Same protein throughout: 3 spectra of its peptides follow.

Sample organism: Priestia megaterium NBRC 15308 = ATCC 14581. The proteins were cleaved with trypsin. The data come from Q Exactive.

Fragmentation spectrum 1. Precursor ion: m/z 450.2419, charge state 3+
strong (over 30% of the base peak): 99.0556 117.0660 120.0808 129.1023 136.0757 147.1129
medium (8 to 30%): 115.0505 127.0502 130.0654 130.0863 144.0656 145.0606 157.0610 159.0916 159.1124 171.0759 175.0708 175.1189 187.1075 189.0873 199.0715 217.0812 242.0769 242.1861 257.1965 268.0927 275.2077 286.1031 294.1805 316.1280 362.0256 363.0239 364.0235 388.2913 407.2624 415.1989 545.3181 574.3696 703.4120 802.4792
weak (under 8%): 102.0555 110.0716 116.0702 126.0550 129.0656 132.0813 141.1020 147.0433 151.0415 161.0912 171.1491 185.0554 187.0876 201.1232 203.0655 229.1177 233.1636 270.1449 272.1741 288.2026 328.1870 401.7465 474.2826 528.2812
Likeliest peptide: GSDTSVVEWLKK
Confidence: 0.99
Explained peaks: 102.0555 (imm. E), 117.0660 (a(2)), 127.0502 (b(2)-18), 129.1023 (y(1)-18), 130.0863 (y(1)-17), 145.0606 (b(2)), 147.1129 (y(1)), 159.0916 (imm. W), 242.0769 (b(3)-18), 257.1965 (y(2)-18), 275.2077 (y(2)), 328.1870 (internal VVE), 388.2913 (y(3)), 401.7465 (y(6)^2), 415.1989 (internal VEW), 528.2812 (internal VEWL), 545.3181 (y(9)^2), 574.3696 (y(4)), 703.4120 (y(5)), 802.4792 (y(6))

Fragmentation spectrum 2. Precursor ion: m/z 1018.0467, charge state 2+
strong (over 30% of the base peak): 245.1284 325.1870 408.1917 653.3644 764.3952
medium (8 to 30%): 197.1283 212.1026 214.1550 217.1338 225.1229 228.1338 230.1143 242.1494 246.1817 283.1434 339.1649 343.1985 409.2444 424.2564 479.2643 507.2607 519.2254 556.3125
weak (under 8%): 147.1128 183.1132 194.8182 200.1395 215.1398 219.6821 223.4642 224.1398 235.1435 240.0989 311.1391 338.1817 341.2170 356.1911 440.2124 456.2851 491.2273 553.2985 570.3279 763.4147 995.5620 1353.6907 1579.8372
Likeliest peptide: LTQLNINDQTIQPFYVK
Confidence: 0.99
Explained peaks: 147.1128 (y(1)), 197.1283 (b(2)-18), 200.1395 (internal LN-28), 212.1026 (internal TQ-18), 214.1550 (internal QL-28), 215.1398 (b(2)), 217.1338 (internal PF-28), 228.1338 (internal LN), 230.1143 (internal TQ), 242.1494 (internal QL), 245.1284 (internal PF), 246.1817 (y(2)), 283.1434 (internal FY-28), 311.1391 (internal FY), 325.1870 (b(3)-18), 341.2170 (internal LNI), 343.1985 (b(3)), 356.1911 (internal QLN), 408.1917 (internal PFY), 409.2444 (y(3)), 456.2851 (b(4)), 507.2607 (internal PFYV), 553.2985 (b(5)-17), 556.3125 (y(4)), 570.3279 (b(5)), 653.3644 (y(5)), 764.3952 (y(6)-17), 995.5620 (y(8)), 1579.8372 (y(13))

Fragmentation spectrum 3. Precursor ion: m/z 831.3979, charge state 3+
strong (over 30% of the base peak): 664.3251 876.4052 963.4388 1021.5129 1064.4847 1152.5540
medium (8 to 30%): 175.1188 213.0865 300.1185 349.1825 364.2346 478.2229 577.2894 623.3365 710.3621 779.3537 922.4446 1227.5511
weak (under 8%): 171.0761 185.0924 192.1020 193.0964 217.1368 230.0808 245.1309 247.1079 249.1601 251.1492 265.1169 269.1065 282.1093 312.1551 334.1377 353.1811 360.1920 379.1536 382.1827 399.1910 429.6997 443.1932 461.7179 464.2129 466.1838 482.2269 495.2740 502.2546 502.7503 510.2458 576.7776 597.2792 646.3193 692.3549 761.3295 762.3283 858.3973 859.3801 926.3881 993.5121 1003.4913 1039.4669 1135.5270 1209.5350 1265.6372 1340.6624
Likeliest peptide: ILHMQSPDVMIYTSPDSVESSR
Confidence: 0.99
Explained peaks: 175.1188 (y(1)), 185.0924 (internal SP), 213.0865 (internal PD), 217.1368 (internal MI-28), 245.1309 (internal MI), 247.1079 (internal YT-18), 251.1492 (internal LH), 265.1169 (internal YT), 269.1065 (internal HM), 282.1093 (internal SPD-18), 300.1185 (internal SPD), 312.1551 (internal PDV), 349.1825 (y(3)), 364.2346 (b(3)), 429.6997 (y(8)-18^2), 443.1932 (internal PDVM), 478.2229 (y(4)), 482.2269 (y(9)^2), 495.2740 (b(4)), 502.2546 (b(9)-18^2), 502.7503 (b(9)-17^2), 510.2458 (internal LHMQ), 576.7776 (b(10)^2), 577.2894 (y(5)), 623.3365 (b(5)), 646.3193 (y(6)-18), 664.3251 (y(6)), 692.3549 (b(6)-18), 710.3621 (b(6)), 762.3283 (y(7)-17), 779.3537 (y(7)), 858.3973 (y(8)-18), 859.3801 (y(8)-17), 876.4052 (y(8)), 922.4446 (b(8)), 963.4388 (y(9)), 993.5121 (a(9)), 1021.5129 (b(9)), 1064.4847 (y(10)), 1135.5270 (b(10)-17), 1152.5540 (b(10)), 1209.5350 (y(11)-18), 1227.5511 (y(11)), 1265.6372 (b(11))

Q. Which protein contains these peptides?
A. ABC-2 transporter family protein (BG04_3513, A0A0B6AP46).

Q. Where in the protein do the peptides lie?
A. GSDTSVVEWLKK (57-68), ILHMQSPDVMIYTSPDSVESSR (103-124), LTQLNINDQTIQPFYVK (145-161).

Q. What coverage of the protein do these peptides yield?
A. 51 of 388 residues; coverage 13%.